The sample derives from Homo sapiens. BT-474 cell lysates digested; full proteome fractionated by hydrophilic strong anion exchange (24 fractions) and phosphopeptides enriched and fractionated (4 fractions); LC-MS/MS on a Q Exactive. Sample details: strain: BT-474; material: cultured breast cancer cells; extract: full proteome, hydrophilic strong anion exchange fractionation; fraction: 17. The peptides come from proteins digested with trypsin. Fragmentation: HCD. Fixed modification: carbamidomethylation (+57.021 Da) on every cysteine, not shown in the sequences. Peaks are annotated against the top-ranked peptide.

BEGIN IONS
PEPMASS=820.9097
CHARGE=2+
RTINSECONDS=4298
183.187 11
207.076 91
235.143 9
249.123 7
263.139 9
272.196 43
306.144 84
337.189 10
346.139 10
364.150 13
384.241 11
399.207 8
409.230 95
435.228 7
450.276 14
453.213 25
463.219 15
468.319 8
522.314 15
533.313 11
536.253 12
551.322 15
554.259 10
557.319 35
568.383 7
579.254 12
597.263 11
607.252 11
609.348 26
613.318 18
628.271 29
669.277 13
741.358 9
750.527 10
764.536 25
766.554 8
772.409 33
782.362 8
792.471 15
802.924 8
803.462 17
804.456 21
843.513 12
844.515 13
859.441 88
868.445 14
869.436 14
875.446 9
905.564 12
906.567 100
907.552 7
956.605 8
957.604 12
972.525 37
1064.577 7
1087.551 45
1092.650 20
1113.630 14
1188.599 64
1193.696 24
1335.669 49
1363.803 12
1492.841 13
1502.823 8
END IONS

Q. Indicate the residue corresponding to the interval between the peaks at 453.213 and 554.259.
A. The spacing of 101.046 matches threonine (T), whose residue mass is 101.048.

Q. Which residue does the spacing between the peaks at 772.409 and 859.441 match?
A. Here the gap is 87.032, a match for serine (S) with its residue mass of 87.032.

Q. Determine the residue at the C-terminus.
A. R, that is, arginine.

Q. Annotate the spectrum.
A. 409.23 y3, 207.08 b1, 859.44 y7, 306.14 b2, 1188.60 y10, 1335.67 y11, 1087.55 y9, 972.53 y8, 772.41 y6, 609.35 y5, 453.21 b3, 463.22 int. VFTD, 522.31 y4, 364.15 int. FTD, 536.25 b4-H2O, 346.14 int. FTD-H2O, 554.26 b4, 249.12 int. FT

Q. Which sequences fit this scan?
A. (carb)-YVFTDISYSIPHR
Posterior probability: 99%
Runners-up: none close

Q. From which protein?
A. Small ribosomal subunit protein mS22 (MRPS22, P82650), residues 156 to 168.

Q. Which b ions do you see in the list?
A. b1, b2, b3 and b4.

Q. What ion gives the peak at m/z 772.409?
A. m/z 772.409 is identified as y6, representing the last 6 residues (YSIPHR), charge 1+.

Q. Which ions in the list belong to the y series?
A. y3, y4, y5, y6, y7, y8, y9, y10 and y11.